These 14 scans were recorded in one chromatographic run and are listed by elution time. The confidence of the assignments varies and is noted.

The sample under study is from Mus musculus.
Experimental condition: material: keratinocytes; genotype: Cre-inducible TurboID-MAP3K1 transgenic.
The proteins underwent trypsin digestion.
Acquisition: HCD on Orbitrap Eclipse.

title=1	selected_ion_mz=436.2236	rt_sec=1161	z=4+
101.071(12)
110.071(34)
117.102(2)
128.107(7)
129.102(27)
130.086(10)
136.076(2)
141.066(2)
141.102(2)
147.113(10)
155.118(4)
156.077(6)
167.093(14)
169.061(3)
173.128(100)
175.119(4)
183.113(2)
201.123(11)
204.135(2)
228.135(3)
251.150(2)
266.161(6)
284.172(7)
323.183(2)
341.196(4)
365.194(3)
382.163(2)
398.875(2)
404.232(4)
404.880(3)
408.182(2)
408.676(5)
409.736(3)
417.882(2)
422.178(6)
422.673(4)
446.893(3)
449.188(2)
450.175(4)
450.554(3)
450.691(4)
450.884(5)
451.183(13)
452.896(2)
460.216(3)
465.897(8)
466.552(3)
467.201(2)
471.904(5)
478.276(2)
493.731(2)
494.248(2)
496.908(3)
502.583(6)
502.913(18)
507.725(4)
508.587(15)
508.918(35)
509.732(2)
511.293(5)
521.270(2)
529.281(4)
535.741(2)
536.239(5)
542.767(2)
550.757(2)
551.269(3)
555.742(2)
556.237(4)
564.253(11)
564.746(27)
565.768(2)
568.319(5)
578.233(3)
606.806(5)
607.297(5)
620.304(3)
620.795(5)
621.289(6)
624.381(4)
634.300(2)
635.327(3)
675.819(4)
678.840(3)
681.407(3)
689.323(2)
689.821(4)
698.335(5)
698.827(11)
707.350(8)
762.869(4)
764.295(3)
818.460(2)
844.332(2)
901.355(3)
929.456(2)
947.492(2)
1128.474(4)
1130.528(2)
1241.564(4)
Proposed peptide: TVQGSGHQEH(cam)INIHK
Confidence: possible
Runners-up: TVQGSGHQEHINIH(cam)K (unlikely)
Measured neutral mass: 1740.865 Da
Assignments (first sequence):
ion	m/z
y1	147.113
y2	284.172
y4	511.293
y5	624.381
y6	818.460
y6++	409.736
y7	947.492
y9++	606.806
y9+++	404.880
y10++	635.327
y11++	678.840
y11+++	452.896
y12++	707.350
y12+++	471.904
b2	201.123
y1-H2O	129.102
y1-NH3	130.086
y2-H2O	266.161
y8-H2O++	529.281
y12-H2O++	698.335
y12-NH3++	698.827
y13-NH3++	762.869
b2-H2O	183.113
b11-H2O++	607.297
a2	173.128
internal-NIH	365.194
internal-INIH	478.276
imm Q	101.071
imm H	110.071

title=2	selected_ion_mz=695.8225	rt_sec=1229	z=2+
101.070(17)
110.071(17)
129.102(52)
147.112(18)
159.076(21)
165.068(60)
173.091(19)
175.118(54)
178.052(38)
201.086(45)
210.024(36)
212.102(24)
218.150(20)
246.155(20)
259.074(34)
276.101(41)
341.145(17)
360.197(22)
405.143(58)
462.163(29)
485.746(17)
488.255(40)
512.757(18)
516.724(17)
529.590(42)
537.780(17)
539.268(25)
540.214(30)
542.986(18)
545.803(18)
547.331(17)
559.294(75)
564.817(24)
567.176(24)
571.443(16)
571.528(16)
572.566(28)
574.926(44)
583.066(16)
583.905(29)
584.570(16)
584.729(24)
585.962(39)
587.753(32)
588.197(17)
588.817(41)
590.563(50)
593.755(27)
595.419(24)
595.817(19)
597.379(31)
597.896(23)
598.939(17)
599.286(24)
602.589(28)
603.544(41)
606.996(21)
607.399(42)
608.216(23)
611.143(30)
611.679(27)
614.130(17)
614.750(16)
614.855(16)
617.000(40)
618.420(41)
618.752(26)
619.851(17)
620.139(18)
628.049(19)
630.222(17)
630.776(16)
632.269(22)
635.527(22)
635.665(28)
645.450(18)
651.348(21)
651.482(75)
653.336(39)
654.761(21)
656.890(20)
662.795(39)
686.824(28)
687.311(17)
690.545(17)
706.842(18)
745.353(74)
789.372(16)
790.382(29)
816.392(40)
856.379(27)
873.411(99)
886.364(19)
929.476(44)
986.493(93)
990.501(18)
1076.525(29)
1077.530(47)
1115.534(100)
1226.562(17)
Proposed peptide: M(ox)QELQE(cam)AQNAR
Confidence: probable
Share of listed intensity explained: 29%
Measured neutral mass: 1389.630 Da
Assignments:
ion	m/z
y1	175.118
y2	246.155
y3	360.197
y4	488.255
y5	559.294
y6	745.353
y7	873.411
y8	986.493
y9	1115.534
b2	276.101
b3	405.143
y7-NH3	856.379
y10-NH3	1226.562
b2-CH4SO	212.102
b2-NH3	259.074
b3-CH4SO	341.145
b7-NH3	886.364
p-H2O++	686.824
p-NH3++	687.311
imm Q	101.070

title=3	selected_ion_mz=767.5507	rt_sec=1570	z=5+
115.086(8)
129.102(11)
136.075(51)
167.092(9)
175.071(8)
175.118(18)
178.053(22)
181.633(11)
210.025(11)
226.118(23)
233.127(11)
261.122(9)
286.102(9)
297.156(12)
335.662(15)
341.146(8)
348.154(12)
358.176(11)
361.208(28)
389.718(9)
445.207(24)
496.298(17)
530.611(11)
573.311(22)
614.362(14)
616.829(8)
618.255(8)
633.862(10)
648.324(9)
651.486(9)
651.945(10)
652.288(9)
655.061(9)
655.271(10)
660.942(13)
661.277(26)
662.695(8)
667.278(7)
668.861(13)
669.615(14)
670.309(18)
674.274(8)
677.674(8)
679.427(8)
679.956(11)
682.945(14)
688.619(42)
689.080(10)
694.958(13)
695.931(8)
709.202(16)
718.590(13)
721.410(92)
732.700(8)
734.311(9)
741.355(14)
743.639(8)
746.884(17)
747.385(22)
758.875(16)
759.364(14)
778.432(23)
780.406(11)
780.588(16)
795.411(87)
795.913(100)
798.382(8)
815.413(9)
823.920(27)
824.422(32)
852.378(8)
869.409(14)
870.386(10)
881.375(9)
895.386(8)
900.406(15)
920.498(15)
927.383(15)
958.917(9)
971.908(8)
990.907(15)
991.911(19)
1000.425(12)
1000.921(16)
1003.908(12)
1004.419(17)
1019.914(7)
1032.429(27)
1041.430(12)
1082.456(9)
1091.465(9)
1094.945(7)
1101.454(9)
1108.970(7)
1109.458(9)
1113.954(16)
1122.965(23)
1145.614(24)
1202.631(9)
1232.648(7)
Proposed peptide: SSEPVREDSSGM(ox)H(cam)HENQTYPPYSPQAQPQAIHR
Confidence: unlikely
Runners-up: SSEPVREDSSGM(ox)HH(cam)ENQTYPPYSPQAQPQAIHR (unlikely); SSEPVREDSSGM(ox)HHE(cam)NQTYPPYSPQAQPQAIHR (unlikely)
Measured neutral mass: 3832.717 Da
Assignments (first sequence):
ion	m/z
y1	175.118
y4	496.298
y6	721.410
y6++	361.208
y8	920.498
y10	1145.614
y10++	573.311
y11	1232.648
y11++	616.829
y13++	746.884
y14++	795.411
y14+++	530.611
b2	175.071
b8	900.406
b16+++	618.255
b17++	990.907
b17+++	660.942
b18++	1041.430
b19++	1122.965
b3-H2O	286.102
b18-H2O++	1032.429
b19-H2O++	1113.954
internal-PQA	297.156
internal-PYS	348.154
internal-YPP	358.176
internal-PPYS	445.207
imm Y	136.075
b17+++ iso1	661.277
y13++ iso1	747.385
y14++ iso1	795.913

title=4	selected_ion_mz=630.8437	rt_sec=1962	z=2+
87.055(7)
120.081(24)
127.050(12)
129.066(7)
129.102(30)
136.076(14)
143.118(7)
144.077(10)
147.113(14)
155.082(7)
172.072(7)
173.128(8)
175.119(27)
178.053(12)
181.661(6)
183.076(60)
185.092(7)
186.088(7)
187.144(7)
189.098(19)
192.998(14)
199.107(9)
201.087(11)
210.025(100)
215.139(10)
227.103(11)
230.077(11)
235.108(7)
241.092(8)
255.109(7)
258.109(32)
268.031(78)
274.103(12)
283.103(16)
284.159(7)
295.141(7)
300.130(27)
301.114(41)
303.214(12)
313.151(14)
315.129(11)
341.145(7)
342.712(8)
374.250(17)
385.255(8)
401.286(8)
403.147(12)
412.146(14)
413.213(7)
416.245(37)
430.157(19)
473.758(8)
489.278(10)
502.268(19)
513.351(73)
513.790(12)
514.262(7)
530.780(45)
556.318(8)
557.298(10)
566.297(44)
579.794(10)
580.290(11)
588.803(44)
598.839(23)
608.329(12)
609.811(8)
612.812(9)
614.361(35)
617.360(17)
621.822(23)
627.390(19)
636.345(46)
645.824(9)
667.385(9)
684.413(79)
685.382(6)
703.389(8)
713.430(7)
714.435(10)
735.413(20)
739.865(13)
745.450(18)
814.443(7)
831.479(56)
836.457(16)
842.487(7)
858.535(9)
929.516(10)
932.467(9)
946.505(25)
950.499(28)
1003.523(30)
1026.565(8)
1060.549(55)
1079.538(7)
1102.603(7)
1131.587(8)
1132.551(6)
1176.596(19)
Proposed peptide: (cam)-TDELKTDLLR
Confidence: unlikely
Runners-up: TD(cam)ELKTDLLR (unlikely)
Measured neutral mass: 1259.673 Da
Assignments (first sequence):
ion	m/z
y1	175.119
y3	401.286
y5	617.360
y6	745.450
y7	858.535
y9	1102.603
b2	274.103
b3	403.147

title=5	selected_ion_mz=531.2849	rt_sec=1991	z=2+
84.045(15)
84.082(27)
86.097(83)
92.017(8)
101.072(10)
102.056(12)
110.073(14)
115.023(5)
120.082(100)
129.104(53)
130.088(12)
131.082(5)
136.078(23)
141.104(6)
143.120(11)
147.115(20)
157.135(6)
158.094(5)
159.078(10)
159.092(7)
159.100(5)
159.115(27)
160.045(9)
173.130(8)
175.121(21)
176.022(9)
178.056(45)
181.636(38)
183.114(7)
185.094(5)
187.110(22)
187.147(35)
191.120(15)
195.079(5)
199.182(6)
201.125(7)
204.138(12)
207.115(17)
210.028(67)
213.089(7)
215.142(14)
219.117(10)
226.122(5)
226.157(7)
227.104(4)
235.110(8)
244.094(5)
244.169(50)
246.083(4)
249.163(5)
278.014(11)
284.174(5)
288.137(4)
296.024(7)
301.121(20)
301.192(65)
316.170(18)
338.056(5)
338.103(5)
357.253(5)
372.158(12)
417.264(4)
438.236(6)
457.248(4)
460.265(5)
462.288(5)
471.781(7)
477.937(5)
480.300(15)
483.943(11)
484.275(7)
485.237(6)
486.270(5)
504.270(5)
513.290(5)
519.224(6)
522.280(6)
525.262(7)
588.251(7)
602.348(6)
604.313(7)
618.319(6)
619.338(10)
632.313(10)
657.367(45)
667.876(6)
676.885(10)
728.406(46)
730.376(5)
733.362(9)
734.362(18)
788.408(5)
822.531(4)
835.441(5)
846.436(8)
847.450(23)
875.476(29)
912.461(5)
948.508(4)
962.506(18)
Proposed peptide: VSFAGD(cam)AIPK
Confidence: likely
Measured neutral mass: 1060.555 Da
Assignments:
ion	m/z
y1	147.115
y2	244.169
y3	357.253
y6	657.367
y7	728.406
y8	875.476
y8++	438.236
y9	962.506
b2	187.110
y1-H2O	129.104
y1-NH3	130.088
y2-H2O	226.157
b3-H2O	316.170
a2	159.115
p-H2O++	522.280
internal-AGD(cam)	301.121
internal-AGD(cam)A	372.158
imm K-NH3	84.082
imm L/I	86.097
imm F	120.082

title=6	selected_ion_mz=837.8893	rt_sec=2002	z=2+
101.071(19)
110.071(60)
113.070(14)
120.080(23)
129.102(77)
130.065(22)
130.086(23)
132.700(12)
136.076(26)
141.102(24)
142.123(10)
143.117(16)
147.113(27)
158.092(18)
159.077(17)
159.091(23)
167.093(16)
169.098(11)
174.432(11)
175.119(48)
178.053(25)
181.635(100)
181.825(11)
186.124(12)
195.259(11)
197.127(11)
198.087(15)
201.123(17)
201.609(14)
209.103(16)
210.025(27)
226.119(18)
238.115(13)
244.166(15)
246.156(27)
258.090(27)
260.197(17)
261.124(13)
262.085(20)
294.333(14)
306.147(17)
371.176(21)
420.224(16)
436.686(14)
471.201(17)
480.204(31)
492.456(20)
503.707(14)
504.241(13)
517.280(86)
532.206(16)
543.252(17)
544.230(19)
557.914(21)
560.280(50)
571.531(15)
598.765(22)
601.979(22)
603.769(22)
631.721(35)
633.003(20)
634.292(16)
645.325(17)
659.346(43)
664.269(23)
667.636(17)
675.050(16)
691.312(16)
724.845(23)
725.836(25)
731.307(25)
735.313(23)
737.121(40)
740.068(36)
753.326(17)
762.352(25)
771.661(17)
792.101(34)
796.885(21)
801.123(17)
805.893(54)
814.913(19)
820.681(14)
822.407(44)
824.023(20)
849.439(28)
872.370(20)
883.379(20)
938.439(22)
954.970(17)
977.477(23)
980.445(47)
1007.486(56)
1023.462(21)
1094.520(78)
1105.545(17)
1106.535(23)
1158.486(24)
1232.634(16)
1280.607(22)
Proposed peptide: (cam)-M(ox)GLGHEQGFGAPC(cam)LK
Confidence: possible
Runners-up: M(ox)GLGH(cam)EQGFGAPC(cam)LK (unlikely)
Measured neutral mass: 1673.764 Da
Assignments (first sequence):
ion	m/z
y1	147.113
y2	260.197
y3	420.224
y4	517.280
y8	849.439
y9	977.477
y10	1106.535
b2	262.085
b8	883.379
b10++	544.230
b11	1158.486
y1-H2O	129.102
y1-NH3	130.086
b2-CH4SO	198.087
b6-CH4SO	634.292
b7-CH4SO	762.352
b10-CH4SO	1023.462
p-CH4SO++	805.893
imm Q	101.071
imm H	110.071
imm F	120.080

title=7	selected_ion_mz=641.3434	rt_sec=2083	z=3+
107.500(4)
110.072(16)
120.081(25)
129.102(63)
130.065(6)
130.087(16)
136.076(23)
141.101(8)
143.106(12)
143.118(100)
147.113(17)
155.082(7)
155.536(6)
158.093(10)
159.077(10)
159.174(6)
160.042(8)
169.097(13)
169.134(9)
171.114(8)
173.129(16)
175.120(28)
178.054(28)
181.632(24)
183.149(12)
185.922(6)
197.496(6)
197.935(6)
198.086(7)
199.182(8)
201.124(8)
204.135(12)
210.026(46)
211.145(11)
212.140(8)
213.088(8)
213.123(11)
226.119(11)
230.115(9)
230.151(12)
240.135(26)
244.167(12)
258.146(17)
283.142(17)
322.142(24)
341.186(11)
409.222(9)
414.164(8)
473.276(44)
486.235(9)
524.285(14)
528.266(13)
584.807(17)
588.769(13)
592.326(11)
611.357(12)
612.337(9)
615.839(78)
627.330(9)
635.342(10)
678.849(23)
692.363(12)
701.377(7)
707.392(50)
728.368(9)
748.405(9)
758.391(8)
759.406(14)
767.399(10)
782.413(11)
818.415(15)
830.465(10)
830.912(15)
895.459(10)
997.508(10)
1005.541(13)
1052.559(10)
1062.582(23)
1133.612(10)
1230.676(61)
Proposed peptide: (cam)-ISTYGLPAGGIQPHPQTK
Confidence: probable
Share of listed intensity explained: 57%
Measured neutral mass: 1921.008 Da
Assignments:
ion	m/z
y1	147.113
y4	473.276
y6	707.392
y9	1005.541
y10	1062.582
y11	1133.612
y12	1230.676
y12++	615.839
y15++	782.413
b1	171.114
b2	258.146
b6	692.363
y1-H2O	129.102
y1-NH3	130.087
y5-H2O	592.326
y7-NH3	818.415
y7-H2O++	409.222
b2-H2O	240.135
b3-H2O	341.186
a1	143.118
a2	230.151
p-H2O+++	635.342
internal-PA	169.097
internal-LP-CO	183.149
internal-LP	211.145
internal-QP	226.119
internal-QT	230.115
internal-PAGG	283.142
internal-TYG	322.142
internal-PAGGIQ	524.285
imm H	110.072
imm Y	136.076

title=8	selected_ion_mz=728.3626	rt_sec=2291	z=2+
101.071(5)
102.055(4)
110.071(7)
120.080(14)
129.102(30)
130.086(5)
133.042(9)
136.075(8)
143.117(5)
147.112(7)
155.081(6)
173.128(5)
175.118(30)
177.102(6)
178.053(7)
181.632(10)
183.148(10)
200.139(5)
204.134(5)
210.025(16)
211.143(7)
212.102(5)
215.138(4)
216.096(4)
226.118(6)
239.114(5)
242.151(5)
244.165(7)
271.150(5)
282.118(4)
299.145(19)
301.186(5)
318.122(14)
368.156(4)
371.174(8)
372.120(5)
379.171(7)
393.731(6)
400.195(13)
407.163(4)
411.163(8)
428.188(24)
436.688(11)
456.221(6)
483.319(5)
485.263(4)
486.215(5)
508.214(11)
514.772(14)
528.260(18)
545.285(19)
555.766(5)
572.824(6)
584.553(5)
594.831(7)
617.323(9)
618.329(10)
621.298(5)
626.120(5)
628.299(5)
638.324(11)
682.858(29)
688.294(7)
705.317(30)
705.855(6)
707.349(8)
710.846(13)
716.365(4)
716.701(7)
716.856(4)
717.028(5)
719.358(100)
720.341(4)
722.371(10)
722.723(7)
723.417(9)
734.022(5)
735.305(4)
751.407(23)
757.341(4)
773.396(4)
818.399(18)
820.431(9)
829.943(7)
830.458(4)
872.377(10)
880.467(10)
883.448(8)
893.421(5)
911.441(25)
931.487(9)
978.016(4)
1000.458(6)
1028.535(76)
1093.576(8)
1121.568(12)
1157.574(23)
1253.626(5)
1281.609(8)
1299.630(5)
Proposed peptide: (fo)-NREPLIC(cam)PLC(cam)R
Confidence: probable
Share of listed intensity explained: 57%
Measured neutral mass: 1454.711 Da
Assignments:
ion	m/z
y1	175.118
y4	545.285
y5	705.317
y6	818.399
y7	931.487
y8	1028.535
y8++	514.772
y9	1157.574
b2	299.145
b3	428.188
b5	638.324
b6	751.407
b7	911.441
b7++	456.221
b9	1121.568
b10	1281.609
y2-NH3	318.122
y4-NH3	528.260
y5-NH3	688.294
b2-NH3	282.118
b3-NH3	411.163
b4-NH3	508.214
b5-NH3	621.298
b7-H2O	893.421
a2	271.150
a3	400.195
a6	723.417
a7	883.448
a9	1093.576
p-H2O++	719.358
internal-PL-CO	183.148
internal-PL	211.143
internal-IC(cam)P	371.174
imm E	102.055
imm C(cam)	133.042

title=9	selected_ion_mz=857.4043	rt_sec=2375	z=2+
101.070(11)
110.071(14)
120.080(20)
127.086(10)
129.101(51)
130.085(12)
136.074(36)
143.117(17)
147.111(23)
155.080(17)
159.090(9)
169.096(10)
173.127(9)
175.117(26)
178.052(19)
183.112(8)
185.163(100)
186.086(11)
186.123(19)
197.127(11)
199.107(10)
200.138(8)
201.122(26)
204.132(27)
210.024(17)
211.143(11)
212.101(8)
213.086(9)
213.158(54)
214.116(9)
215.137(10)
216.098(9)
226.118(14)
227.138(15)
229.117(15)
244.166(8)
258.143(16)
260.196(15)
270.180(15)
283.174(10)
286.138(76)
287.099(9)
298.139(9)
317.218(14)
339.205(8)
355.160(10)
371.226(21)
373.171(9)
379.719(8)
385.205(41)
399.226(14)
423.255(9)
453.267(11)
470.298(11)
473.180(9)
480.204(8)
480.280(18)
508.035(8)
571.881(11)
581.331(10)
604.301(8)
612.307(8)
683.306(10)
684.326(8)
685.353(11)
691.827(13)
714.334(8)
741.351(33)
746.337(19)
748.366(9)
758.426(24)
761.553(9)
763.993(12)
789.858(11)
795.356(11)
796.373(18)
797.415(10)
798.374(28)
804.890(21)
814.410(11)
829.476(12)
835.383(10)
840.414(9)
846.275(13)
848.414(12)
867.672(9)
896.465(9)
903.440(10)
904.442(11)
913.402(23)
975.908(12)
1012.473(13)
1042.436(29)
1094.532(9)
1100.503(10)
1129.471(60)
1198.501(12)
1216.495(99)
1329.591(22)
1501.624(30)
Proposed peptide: VLGDLSSED(cam)GC(cam)TYLK
Confidence: possible
Measured neutral mass: 1712.794 Da
Assignments:
ion	m/z
y1	147.111
y2	260.196
y3	423.255
y5	684.326
y6	741.351
y7	913.402
y8	1042.436
y9	1129.471
y10	1216.495
y11	1329.591
y13	1501.624
b2	213.158
b3	270.180
b4	385.205
y1-H2O	129.101
y1-NH3	130.085
y10-H2O	1198.501
b5-H2O	480.280
a2	185.163
internal-LGD	286.138
internal-GDLS	373.171
imm Y	136.074

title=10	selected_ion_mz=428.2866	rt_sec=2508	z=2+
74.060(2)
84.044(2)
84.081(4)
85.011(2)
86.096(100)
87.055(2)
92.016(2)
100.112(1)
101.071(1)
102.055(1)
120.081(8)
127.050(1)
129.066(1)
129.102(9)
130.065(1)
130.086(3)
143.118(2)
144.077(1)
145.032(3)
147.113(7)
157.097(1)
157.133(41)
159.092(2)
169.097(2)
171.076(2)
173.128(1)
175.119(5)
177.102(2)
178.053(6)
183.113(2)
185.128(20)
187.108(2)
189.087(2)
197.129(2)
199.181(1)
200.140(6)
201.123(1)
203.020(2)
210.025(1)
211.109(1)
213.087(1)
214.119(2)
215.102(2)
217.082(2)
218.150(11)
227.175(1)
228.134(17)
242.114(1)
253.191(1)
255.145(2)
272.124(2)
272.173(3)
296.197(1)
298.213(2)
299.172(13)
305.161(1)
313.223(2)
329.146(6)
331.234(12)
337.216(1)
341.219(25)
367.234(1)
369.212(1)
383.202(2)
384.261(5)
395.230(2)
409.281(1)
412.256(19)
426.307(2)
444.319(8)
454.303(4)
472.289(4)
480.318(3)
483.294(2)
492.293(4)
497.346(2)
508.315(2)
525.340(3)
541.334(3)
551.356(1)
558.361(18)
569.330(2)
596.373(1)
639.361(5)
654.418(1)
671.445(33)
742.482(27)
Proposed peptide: K(fo)ALLALAK
Confidence: possible
Runners-up: (fo)-KALLALAK (unlikely)
Measured neutral mass: 854.559 Da
Assignments (first sequence):
ion	m/z
y1	147.113
y2	218.150
y3	331.234
b2	228.134
b3	341.219
b4	454.303
b5	525.340
y1-NH3	130.086
y2-NH3	201.123
y4-H2O	384.261
b2-NH3	211.109
b5-NH3	508.315
a1	129.102
a2	200.140
a3	313.223
a4	426.307
a5	497.346
imm K-NH3	84.081
imm L/I	86.096
Probably co-isolated: LAINLLAK, 2+, precursor 428.29. Ions: b2 185.128, b3 298.213, b4 412.256, y4 444.319, y5 558.361, y6 671.445, y7 742.482

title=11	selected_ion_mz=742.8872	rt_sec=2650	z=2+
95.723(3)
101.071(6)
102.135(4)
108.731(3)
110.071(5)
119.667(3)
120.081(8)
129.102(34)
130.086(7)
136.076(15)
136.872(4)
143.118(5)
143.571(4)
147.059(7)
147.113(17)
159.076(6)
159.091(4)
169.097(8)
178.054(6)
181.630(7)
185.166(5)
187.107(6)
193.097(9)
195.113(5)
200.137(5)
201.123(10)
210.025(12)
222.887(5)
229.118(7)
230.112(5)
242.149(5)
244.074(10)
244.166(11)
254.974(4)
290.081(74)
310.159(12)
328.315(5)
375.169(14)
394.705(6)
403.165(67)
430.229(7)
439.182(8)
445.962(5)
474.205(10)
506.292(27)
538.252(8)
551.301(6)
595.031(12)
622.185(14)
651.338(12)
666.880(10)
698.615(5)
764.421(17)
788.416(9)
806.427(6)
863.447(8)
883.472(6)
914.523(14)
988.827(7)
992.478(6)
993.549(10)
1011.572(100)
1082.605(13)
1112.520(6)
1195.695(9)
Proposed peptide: (carb)-MDLAPPEDVLLTK
Confidence: possible
Measured neutral mass: 1483.760 Da
Assignments:
ion	m/z
y1	147.113
y8	914.523
y9	1011.572
y9++	506.292
y10	1082.605
y11	1195.695
b2	290.081
b3	403.165
b4	474.205
y1-H2O	129.102
y1-NH3	130.086
y9-H2O	993.549
a1	147.059
a3	375.169
internal-AP	169.097
internal-PP	195.113
internal-DL-CO	201.123
internal-DL	229.118
internal-PPED	439.182
internal-PPEDV	538.252
internal-PPEDVL	651.338

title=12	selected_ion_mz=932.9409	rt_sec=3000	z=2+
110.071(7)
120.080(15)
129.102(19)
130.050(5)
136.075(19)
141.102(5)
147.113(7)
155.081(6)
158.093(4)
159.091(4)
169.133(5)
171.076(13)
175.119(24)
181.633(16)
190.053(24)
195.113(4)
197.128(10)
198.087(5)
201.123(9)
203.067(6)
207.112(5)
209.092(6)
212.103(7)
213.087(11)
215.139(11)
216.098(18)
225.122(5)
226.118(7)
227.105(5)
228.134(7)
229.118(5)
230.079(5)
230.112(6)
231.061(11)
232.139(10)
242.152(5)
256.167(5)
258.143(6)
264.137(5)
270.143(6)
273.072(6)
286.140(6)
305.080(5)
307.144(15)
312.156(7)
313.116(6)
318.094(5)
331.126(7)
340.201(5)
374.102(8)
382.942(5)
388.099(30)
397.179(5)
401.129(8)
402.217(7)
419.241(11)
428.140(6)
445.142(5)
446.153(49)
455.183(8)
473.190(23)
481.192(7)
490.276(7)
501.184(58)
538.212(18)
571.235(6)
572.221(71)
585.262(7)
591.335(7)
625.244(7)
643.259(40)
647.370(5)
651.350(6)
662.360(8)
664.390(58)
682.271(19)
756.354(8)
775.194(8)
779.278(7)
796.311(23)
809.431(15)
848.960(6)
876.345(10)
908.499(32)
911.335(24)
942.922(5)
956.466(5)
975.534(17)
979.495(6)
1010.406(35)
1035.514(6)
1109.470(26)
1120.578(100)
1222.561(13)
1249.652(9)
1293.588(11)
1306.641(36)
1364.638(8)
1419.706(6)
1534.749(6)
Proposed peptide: (cam)-ASDDLGEPDVFATAPFR
Confidence: likely
Measured neutral mass: 1863.867 Da
Assignments:
ion	m/z
y1	175.119
y3	419.241
y4	490.276
y6	662.360
y7	809.431
y8	908.499
y10	1120.578
y12	1306.641
y14	1534.749
b2	216.098
b3	331.126
b4	446.153
y1-NH3	158.093
y3-NH3	402.217
b2-H2O	198.087
b3-H2O	313.116
b4-H2O	428.140
internal-TAP	270.143
internal-DLG	286.140
internal-PDV	312.156
internal-SDD	318.094
imm F	120.080

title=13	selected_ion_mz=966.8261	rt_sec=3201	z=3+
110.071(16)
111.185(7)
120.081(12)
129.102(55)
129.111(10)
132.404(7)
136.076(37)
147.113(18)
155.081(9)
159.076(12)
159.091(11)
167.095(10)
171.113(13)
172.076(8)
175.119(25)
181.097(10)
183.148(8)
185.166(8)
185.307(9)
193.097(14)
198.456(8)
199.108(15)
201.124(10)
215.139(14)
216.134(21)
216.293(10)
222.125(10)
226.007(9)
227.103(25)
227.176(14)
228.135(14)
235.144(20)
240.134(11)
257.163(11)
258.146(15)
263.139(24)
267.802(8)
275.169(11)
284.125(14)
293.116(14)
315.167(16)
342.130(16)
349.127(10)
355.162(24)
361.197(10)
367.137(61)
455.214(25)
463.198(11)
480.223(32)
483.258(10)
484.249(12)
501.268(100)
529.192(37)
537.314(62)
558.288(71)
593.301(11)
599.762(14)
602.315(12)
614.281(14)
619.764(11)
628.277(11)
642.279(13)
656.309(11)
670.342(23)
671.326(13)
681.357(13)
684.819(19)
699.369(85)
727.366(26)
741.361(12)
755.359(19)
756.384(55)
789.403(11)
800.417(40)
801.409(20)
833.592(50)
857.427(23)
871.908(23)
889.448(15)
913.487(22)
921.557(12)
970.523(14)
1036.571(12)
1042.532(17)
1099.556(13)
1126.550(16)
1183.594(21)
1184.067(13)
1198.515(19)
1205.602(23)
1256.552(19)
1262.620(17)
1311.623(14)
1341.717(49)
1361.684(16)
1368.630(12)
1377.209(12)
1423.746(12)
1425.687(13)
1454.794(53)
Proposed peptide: SKPED(cam)LPSDNDILIVYELTPTPEQK
Confidence: unlikely
Runners-up: SKPE(cam)DLPSDNDILIVYELTPTPEQK (unlikely)
Measured neutral mass: 2897.456 Da
Assignments (first sequence):
ion	m/z
y1	147.113
y2	275.169
y4	501.268
y5	602.315
y6	699.369
y7	800.417
y10	1205.602
b2	216.134
b5	614.281
b6	727.366
b11++	628.277
b12	1368.630
b12++	684.819
b13++	741.361
y1-H2O	129.102
y2-H2O	257.163
y2-NH3	258.146
y4-H2O	483.258
y6-H2O	681.357
b2-NH3	199.108
b11-NH3++	619.764
internal-PEQ	355.162
internal-PSDND	529.192
internal-PSDNDI	642.279
imm Y	136.076

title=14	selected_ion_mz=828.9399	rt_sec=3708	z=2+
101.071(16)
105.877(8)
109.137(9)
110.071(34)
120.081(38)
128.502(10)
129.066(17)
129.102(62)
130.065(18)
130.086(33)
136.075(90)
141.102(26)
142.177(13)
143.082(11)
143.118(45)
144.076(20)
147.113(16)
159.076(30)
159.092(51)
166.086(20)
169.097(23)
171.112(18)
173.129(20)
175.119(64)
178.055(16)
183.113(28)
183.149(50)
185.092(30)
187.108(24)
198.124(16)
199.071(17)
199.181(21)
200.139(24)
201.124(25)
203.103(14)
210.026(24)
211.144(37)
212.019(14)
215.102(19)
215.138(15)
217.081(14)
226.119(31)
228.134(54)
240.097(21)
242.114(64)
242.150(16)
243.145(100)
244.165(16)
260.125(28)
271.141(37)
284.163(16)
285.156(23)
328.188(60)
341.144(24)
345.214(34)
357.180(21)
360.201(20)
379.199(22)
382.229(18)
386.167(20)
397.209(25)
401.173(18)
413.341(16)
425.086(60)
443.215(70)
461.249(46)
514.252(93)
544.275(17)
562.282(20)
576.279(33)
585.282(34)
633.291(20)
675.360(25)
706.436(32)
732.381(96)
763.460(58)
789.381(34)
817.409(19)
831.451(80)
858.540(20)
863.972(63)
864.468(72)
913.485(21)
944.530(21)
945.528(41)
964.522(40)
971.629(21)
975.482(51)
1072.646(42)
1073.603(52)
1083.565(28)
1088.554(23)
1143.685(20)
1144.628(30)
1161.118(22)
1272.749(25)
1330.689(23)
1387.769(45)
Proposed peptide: (fo)-SVLDAAQIVGLNC(cam)LR
Confidence: probable
Share of listed intensity explained: 23%
Measured neutral mass: 1655.865 Da
Assignments:
ion	m/z
y1	175.119
y4	562.282
y5	675.360
y6	732.381
y7	831.451
y8	944.530
b2	215.102
b3	328.188
b4	443.215
b5	514.252
b6	585.282
b10-H2O	964.522
a2	187.108
internal-AAQ	271.141
internal-GLN	285.156
internal-DAAQ	386.167
imm Q	101.071